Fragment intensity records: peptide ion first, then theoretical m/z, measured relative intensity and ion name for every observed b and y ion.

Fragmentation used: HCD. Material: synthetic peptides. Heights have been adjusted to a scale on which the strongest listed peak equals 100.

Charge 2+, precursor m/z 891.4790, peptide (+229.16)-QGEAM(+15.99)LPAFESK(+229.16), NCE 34
358.229	46	b1
376.276	30	y1
415.250	14	b2
454.258	2	y6^2
463.308	53	y2
544.293	50	b3
592.350	21	y3
615.330	37	b4
739.419	17	y4
762.365	21	b5
810.456	8	y5
875.449	21	b6
907.509	100	y6
1020.593	14	y7
1043.539	2	b8
1167.628	2	y8
1190.608	2	b9
1238.665	2	y9
1319.650	2	b10
1424.729	3	y11

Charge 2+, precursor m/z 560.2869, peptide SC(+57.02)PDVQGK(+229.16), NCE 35
248.070	22	b2
330.716	3	y4^2
376.276	5	y1
433.297	38	y2
436.756	100	y6^2
460.150	3	b4
516.771	2	y7^2
559.218	4	b5
561.356	40	y3
660.424	13	y4
775.451	6	y5
872.504	34	y6

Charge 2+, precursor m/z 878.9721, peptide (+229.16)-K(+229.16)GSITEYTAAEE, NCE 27
148.060	2	y1
277.103	4	y2
348.140	4	y3
419.177	2	y4
520.225	4	y5
537.832	27	b6^2
587.428	3	b1
619.363	34	b7^2
669.887	70	b8^2
683.288	1	y6
705.406	94	b9^2
731.482	1	b3
740.924	100	b10^2
805.445	89	b11^2
844.566	5	b4
945.613	3	b5
1074.656	9	b6
1237.719	9	b7
1338.767	4	b8
1409.804	5	b9
1480.841	3	b10

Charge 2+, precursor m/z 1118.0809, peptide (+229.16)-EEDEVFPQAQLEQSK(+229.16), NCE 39
359.213	26	b1
376.276	29	y1
463.308	34	y2
488.255	18	b2
591.366	30	y3
603.282	83	b3
720.409	22	y4
732.325	100	b4
831.393	65	b5
833.493	17	y5
961.552	8	y6
978.462	45	b6
1032.589	11	y7
1075.515	1	b7
1160.647	3	y8
1203.573	4	b8
1257.700	24	y9
1274.610	3	b9
1402.669	2	b10
1404.768	6	y10

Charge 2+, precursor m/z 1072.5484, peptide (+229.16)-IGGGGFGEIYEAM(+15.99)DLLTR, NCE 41
175.119	45	y1
276.167	10	y2
343.254	35	b1
389.251	9	y3
400.276	17	b2
457.297	11	b3
502.335	100	y4
514.319	12	b4
571.340	22	b5
617.362	13	y5
718.409	17	b6
775.430	15	b7
904.473	66	b8
1017.557	27	b9
1180.620	8	b10
1309.663	8	b11
1380.700	3	b12

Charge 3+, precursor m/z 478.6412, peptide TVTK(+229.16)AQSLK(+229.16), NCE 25
201.123	38	b2
330.218	16	b4^2
352.729	3	y4^2
365.737	12	b5^2
376.276	69	y1
429.766	9	b6^2
489.360	31	y2
566.876	19	y6^2
576.392	100	y3
617.400	72	y7^2
659.429	12	b4
704.450	22	y4
730.466	9	b5
775.488	16	y5

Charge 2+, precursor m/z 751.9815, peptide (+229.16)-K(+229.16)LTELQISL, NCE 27
219.134	5	y2
332.218	3	y3
460.277	2	y4
465.805	6	b4^2
522.347	8	b5^2
586.376	82	b6^2
642.918	100	b7^2
686.434	46	b8^2
700.512	1	b2
930.602	2	b4
1043.687	3	b5
1171.745	4	b6
1284.829	1	b7

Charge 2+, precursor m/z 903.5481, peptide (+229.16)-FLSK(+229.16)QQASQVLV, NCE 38
231.170	5	y2
377.239	16	b1
490.323	10	b2
577.355	4	b3
595.869	29	b6^2
631.387	30	b7^2
674.903	47	b8^2
715.432	1	y11^2
738.932	100	b9^2
788.467	29	b10^2
845.009	9	b11^2
934.613	3	b4
1062.671	2	b5
1190.730	5	b6
1261.767	3	b7
1476.858	2	b9

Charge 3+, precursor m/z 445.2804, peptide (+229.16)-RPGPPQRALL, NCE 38
132.102	36	y1
193.639	18	b1^2
245.186	10	y2
270.676	32	b3^2
319.203	21	b4^2
367.729	7	b5^2
386.271	6	b1
397.748	8	y7^2
426.259	7	y8^2
431.758	25	b6^2
472.324	6	y4
600.383	18	y5
697.436	100	y6
794.488	18	y7
851.510	7	y8
948.562	15	y9

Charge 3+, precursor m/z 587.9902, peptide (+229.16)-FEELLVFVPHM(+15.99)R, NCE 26
175.119	1	y1
230.110	1	y3^2
278.637	29	y4^2
322.154	1	y2
328.171	8	y5^2
401.705	11	y6^2
451.239	8	y7^2
459.213	3	y3
507.781	2	y8^2
556.266	100	y4
635.324	11	b3
655.334	18	y5
748.408	39	b4
802.403	38	y6
861.492	57	b5
901.471	11	y7
960.560	43	b6
1014.555	1	y8
1107.629	17	b7
1206.697	6	b8

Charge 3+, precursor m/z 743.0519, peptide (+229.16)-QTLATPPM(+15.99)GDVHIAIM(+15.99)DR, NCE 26
175.119	12	y1
290.146	1	y2
358.229	6	b1
436.226	22	y7^2
437.181	4	y3
459.276	3	b2
485.761	25	y8^2
550.265	7	y4
572.361	6	b3
621.302	29	y5
643.398	22	b4
693.829	2	y12^2
734.387	28	y6
742.355	89	y13^2
744.445	100	b5
747.385	35	b12^2
792.879	7	y14^2
803.927	18	b13^2
828.398	2	y15^2
839.445	9	b14^2
871.445	16	y7
895.987	4	b15^2
935.464	2	y17^2
970.514	3	y8
1027.018	4	b17^2
1085.586	2	b8
1142.562	4	y10
1257.635	4	b10
1356.703	2	b11
1386.650	4	y12

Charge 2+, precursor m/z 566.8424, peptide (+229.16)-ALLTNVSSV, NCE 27
118.086	6	y1
205.118	44	y2
292.150	19	y3
414.291	5	b2
527.375	21	b3
628.423	14	b4
742.466	100	b5
841.534	62	b6
928.567	34	b7
1015.599	2	b8